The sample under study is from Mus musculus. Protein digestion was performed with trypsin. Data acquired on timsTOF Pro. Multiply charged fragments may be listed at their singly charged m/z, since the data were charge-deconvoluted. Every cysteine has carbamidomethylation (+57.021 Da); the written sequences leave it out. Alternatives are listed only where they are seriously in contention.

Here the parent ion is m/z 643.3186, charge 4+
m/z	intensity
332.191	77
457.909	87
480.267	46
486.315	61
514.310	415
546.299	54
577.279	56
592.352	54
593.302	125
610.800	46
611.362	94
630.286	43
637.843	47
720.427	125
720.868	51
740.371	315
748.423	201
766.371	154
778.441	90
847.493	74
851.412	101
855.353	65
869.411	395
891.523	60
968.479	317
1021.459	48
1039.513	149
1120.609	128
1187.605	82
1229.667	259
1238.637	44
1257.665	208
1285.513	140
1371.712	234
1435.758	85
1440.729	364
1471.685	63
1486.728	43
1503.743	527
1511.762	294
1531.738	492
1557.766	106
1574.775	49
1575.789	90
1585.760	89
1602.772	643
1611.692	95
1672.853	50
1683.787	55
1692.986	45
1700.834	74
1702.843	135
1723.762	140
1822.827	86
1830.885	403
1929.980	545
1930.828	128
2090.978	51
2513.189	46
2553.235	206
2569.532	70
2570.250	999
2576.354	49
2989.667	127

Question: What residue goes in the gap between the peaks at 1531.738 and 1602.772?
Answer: The two peaks differ by 71.034; this matches alanine (A), residue mass 71.037.

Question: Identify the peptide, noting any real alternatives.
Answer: RPLFPHVLCHNCAVEFNFGQK
Confidence: almost certain, 99%
Alternatives: nothing close

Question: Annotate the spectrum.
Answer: 2570.250 -> p | 1602.772 -> b13 | 1503.743 -> a12 | 1531.738 -> b12 | 514.310 -> b4 | 1830.885 -> b15 | 869.411 -> y7 | 968.479 -> y8 | 740.371 -> y6 | 1229.667 -> a10 | 1371.712 -> b11 | 1257.665 -> b10 | 748.423 -> b6 | 766.371 -> b12²⁺ | 1039.513 -> y9 | 1723.762 -> y14 | 1120.609 -> b9 | 720.427 -> a6 | 593.302 -> y5 | 611.362 -> b5 | 1575.789 -> a13 iso1 | 457.909 -> b11³⁺ | 1822.827 -> y15 | 332.191 -> y3 | 847.493 -> b7 | 486.315 -> a4 | 1574.775 -> a13

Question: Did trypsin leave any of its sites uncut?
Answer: There are none.

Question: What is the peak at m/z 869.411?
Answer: m/z 869.411 is identified as y7, representing the last 7 residues (EFNFGQK), charge 1+.

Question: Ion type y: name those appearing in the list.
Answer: y3, y5, y6, y7, y8, y9, y14 and y15.